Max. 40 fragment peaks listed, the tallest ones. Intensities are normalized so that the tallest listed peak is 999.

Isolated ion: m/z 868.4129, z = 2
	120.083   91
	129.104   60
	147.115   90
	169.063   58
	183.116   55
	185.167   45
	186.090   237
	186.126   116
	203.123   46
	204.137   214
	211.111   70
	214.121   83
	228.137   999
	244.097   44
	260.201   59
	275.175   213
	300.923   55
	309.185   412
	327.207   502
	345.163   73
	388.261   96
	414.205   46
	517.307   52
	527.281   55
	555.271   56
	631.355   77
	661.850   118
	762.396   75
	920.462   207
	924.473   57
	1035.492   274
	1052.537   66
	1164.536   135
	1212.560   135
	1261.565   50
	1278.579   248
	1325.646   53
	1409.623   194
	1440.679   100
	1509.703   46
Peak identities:
| m/z | ion |
|---|---|
| 147.12 | y1 |
| 204.14 | y2 |
| 275.18 | y3 |
| 388.26 | y4 |
| 517.31 | y5 |
| 631.36 | y6 |
| 762.40 | y7 |
| 920.46 | y9 |
| 1035.49 | y10 |
| 1164.54 | y11 |
| 1278.58 | y12 |
| 1409.62 | y13 |
| 228.14 | b2 |
| 327.21 | b3 |
| 129.10 | y1-H2O |
| 186.13 | y2-H2O |
| 1261.57 | y12-NH3 |
| 211.11 | b2-NH3 |
| 555.27 | b5-NH3 |
| 214.12 | int(NV) |
| 244.10 | int(NE) |
| 345.16 | int(NVM) |
Peptide call: INVMNEDGTMNELAGK
Probability correct: 99%
PTMs: none
Formula: C70H118N20O27S2
Mass error: +11.3 ppm
Share of listed intensity explained: 69%
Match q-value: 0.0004
Protein match: Valine--tRNA ligase (valS, A0AAW8RCY7)
Observed mass: 1734.811 Da

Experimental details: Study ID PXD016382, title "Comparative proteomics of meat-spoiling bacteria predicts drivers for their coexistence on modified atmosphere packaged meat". Recorded for this sample: material: bacterial cells; medium: meat simulation medium; time: exponential growth phase. Protein cleavage by trypsin. How were the spectra acquired? On Q Exactive HF-X, using HCD.